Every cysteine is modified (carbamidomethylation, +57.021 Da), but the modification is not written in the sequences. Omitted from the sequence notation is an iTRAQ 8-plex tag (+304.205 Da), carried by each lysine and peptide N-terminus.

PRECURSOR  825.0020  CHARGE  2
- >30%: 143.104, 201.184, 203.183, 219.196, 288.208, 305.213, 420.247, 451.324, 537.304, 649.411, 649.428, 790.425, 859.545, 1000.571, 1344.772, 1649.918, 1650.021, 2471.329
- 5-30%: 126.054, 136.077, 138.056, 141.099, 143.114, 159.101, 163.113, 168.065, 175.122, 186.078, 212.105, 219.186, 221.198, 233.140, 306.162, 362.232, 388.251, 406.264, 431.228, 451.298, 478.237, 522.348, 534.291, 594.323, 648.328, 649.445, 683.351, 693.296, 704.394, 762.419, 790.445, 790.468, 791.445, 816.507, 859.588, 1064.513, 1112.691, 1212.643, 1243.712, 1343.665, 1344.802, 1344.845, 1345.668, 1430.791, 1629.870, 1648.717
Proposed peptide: TMGPVPLPTK
Confidence in the match: 0.99
Other possibilities: none
Elemental formula: C61[13C]14H129N17[15N]2O19S
Calculated mass: 1647.9843 Da
Precursor mass error: +3.1 ppm
Observed mass: 1647.989 Da
Order not shown by the fragments: P4-V5, P6-L7, P8-T9
Fragment annotation: b7 (1000.57), y5 (859.55), b2 (537.30), y3 (649.41), intact tag (305.21), y1 (451.32), b3 (594.32), y8 (1112.69), b1 (406.26), b5 (790.45)

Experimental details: Species sampled: Arachis hypogaea. Experimental condition: run type: fraction series; material: shell; extract: high-pH reversed-phase peptide fraction; itraq channels: mixed treatment conditions. Digestion of the proteins employed trypsin. These spectra were measured on TripleTOF 5600.